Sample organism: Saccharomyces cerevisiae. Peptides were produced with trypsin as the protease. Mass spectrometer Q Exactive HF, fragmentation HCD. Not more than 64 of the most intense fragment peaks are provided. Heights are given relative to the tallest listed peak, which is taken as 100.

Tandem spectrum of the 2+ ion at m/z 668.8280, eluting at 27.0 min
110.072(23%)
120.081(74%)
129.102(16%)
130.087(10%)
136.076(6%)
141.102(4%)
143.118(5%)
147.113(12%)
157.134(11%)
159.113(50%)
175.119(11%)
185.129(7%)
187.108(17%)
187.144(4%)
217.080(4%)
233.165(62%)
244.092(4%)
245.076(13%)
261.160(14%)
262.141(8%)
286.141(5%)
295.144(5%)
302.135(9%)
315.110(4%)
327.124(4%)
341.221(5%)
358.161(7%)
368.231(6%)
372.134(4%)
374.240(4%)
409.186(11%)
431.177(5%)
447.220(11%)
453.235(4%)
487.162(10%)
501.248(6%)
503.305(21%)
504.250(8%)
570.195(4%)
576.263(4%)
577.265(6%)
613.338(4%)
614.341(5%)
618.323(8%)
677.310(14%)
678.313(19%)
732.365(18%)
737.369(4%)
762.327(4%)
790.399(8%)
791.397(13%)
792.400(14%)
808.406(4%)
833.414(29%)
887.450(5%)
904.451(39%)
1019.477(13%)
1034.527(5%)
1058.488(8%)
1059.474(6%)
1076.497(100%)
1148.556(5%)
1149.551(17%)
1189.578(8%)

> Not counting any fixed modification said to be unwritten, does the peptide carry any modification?
None to report.

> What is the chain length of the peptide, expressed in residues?
The peptide has 12 residues.

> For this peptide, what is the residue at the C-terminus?
R, that is, arginine.

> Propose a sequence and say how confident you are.
FLGDATNDSLQR
Match probability: 99%

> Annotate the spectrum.
175.119 y1+, 618.323 y5+, 732.365 y6+, 833.414 y7+, 904.451 y8+, 1019.477 y9+, 1076.497 y10+, 1189.578 y11+, 261.160 b2+, 504.250 b5+, 1058.488 y10-H2O+, 1059.474 y10-NH3+, 233.165 a2+, 244.092 internal GDA, 286.141 internal LGD, 120.081 immonium F

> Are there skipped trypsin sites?
None.

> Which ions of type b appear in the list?
b2 and b5.

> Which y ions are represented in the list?
y1, y5, y6, y7, y8, y9, y10 and y11.